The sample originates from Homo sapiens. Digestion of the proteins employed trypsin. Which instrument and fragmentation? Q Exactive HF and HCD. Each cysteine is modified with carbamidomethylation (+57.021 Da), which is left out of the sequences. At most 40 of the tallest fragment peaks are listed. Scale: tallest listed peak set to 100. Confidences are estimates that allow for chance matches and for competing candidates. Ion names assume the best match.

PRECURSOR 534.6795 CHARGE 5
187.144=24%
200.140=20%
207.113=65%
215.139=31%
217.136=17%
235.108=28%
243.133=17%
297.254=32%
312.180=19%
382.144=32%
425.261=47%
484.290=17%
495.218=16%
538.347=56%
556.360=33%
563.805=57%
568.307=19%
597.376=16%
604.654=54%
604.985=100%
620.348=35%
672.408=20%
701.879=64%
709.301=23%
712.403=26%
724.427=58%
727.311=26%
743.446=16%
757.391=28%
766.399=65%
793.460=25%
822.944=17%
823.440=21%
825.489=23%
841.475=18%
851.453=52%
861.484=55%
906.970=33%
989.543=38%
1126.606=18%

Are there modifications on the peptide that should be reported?
Yes, modified as follows: oxidation on M3.

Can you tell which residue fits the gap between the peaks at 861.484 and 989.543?
A residue mass of 128.059, that of glutamine (Q), matches the observed gap of 128.059.

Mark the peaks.
312.18 = y2 +HR, 425.26 = y3 +L, 538.35 = y4 +I, 724.43 = y5 +W, 861.48 = y6 +H, 989.54 = y7 +Q, 1126.61 = y8 +H, 563.81 = y8++, 620.35 = y9++ +L, 701.88 = y10++ +Y, 766.40 = y11++ +E, 822.94 = y12++ +L, 851.45 = y13++ +G, 235.11 = b2 +AY, 382.14 = b3 +M[Oxidation], 727.31 = b6 +LMT, 757.39 = y11-H2O++, 906.97 = y14-NH3++, 709.30 = b6-H2O, 207.11 = a2, 187.14 = internal TL-CO, 215.14 = internal TL, 243.13 = internal LE, 823.44 = y12++ M+1

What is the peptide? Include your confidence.
AYM[Oxidation]LMTLQGLEYLHQHWILHR
Est. probability: 0.90
Other contenders: AYMLM[Oxidation]TLQGLEYLHQHWILHR 0.10